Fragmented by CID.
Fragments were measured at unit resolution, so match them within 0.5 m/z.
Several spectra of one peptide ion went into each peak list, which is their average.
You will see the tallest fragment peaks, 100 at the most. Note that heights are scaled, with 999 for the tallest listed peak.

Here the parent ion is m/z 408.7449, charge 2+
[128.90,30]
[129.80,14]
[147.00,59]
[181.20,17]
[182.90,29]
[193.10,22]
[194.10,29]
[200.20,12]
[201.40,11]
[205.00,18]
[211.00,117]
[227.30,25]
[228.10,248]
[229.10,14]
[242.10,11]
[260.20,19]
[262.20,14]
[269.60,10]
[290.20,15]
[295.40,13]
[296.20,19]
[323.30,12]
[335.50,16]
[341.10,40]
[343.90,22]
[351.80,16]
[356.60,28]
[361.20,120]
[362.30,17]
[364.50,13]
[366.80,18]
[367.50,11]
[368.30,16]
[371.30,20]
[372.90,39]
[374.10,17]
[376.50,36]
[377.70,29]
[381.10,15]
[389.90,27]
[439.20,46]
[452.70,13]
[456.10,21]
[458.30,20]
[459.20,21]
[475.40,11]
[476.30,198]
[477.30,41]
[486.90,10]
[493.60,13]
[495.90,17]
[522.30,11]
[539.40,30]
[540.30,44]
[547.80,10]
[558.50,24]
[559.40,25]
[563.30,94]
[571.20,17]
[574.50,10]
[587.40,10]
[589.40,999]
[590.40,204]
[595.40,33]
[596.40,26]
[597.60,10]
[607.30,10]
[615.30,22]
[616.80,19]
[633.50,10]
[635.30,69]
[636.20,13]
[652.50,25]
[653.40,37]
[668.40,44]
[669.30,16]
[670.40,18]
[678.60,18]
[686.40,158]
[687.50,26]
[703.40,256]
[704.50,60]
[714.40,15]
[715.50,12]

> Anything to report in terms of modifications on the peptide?
No, none to report.

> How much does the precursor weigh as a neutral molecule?
815.475 Da, found by subtracting 1.00728 from the m/z and multiplying the difference by 2.

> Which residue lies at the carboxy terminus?
K (lysine).

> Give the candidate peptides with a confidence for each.
LNLDTIK
Probability: 99%
Other contenders: none found

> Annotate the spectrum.
589.40	y5
703.40	y6
228.10	b2
590.40	y5+i
476.30	y4
686.40	y6-17
361.20	y3
211.00	b2-17
704.50	y6+i
147.00	y1
439.20	b4-17
540.30	b5-17
477.30	y4+i
341.10	b3
653.40	b6-17
539.40	b5-18
687.50	y6-17+i
459.20	y4-17
456.10	b4
362.30	y3+i

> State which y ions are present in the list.
y1, y3, y4, y5 and y6.

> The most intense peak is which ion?
The ion at m/z 589.40 is y5, corresponding to the last 5 residues (LDTIK), charge 1+.

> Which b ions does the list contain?
b2, b3 and b4.

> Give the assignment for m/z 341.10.
The ion b3 gives the peak at m/z 341.10; it corresponds to the first 3 residues (LNL), charge 1+.